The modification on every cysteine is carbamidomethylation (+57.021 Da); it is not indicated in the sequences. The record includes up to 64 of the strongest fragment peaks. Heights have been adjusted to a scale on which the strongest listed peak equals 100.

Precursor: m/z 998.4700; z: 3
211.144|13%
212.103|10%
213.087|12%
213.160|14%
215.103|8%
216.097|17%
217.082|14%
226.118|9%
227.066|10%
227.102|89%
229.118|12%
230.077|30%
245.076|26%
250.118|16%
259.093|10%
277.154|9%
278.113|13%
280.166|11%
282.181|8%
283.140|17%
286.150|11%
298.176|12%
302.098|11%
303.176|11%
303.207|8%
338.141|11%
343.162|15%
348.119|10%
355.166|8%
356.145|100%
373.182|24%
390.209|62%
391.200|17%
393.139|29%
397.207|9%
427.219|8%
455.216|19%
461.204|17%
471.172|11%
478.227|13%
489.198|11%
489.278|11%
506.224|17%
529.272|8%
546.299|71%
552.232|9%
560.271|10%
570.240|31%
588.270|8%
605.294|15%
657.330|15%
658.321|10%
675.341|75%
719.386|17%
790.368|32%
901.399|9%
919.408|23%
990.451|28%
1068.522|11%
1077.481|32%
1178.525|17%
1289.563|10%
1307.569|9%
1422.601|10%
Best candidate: VLDNYLTSPLPEEVDETSAEDEGVSQR isolated at M+1 (good, 90%)
Modified residues: none
Explained intensity: 83%
From protein: Chloride intracellular channel protein 1 (CLIC1, O00299)
Order not fixed by the main ion series: V1-L2, D3-Y5, L6-V14, Q26-R27
Fragment ions:
m/z 211.144: internal PL
m/z 213.160: b2
m/z 215.103: internal VD
m/z 216.097: internal SQ
m/z 217.082: internal DE-CO
m/z 227.066: internal DE-H2O
m/z 227.102: internal PE
m/z 229.118: internal LD
m/z 230.077: internal DN
m/z 245.076: internal DE
m/z 250.118: internal NY-CO
m/z 259.093: internal EE
m/z 277.154: internal YL
m/z 278.113: internal NY
m/z 280.166: internal SPL-H2O
m/z 286.150: y2-NH3
m/z 298.176: internal SPL
m/z 302.098: internal DEG
m/z 303.176: y2
m/z 343.162: internal LDN
m/z 356.145: internal PEE
m/z 373.182: y3-NH3
m/z 390.209: y3
m/z 391.200: internal NYL
m/z 393.139: internal DNY
m/z 455.216: internal PEEV
m/z 489.278: y4
m/z 506.224: internal LDNY
m/z 529.272: y5-NH3
m/z 546.299: y5
m/z 570.240: internal PEEVD
m/z 588.270: b5-NH3
m/z 605.294: b5
m/z 657.330: y6-H2O
m/z 658.321: y6-NH3
m/z 675.341: y6
m/z 790.368: y7
m/z 901.399: y8-H2O
m/z 919.408: y8
m/z 990.451: y9
m/z 1077.481: y10
m/z 1178.525: y11
m/z 1289.563: y12-H2O
m/z 1307.569: y12
m/z 1422.601: y13

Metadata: This one is from Homo sapiens. Sample conditions: material: urinary exosomes. Protein digestion was performed with trypsin. The fragmentation method was HCD.